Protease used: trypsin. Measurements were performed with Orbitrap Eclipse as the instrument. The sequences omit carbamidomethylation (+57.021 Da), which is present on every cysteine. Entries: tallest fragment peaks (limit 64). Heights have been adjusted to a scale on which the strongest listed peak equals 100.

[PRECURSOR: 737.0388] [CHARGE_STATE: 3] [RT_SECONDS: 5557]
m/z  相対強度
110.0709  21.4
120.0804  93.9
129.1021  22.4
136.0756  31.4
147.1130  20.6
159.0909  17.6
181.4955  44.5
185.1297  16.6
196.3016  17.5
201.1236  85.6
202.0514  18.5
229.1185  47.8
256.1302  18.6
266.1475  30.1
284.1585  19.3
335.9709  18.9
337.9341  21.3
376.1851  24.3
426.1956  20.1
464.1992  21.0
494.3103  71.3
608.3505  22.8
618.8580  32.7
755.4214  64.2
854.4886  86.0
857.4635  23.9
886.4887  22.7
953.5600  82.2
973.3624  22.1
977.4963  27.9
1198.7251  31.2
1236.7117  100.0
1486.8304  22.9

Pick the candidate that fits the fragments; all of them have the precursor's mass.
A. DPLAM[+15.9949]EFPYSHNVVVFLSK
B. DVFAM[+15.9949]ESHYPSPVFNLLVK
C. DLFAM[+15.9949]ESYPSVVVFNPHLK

C: DLFAM[+15.9949]ESYPSVVVFNPHLK.

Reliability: 99%
Fragment matches:
- y11, 1236.7117
- immonium F, 120.0804
- y7, 854.4886
- a2, 201.1236
- y8, 953.5600
- y4, 494.3103
- y6, 755.4214
- b2, 229.1185
- y11^2, 618.8580
- immonium Y, 136.0756
- b3, 376.1851
- y5, 608.3505
- y1-H2O, 129.1021
- immonium H, 110.0709
- y1, 147.1130
- internal PSV, 284.1585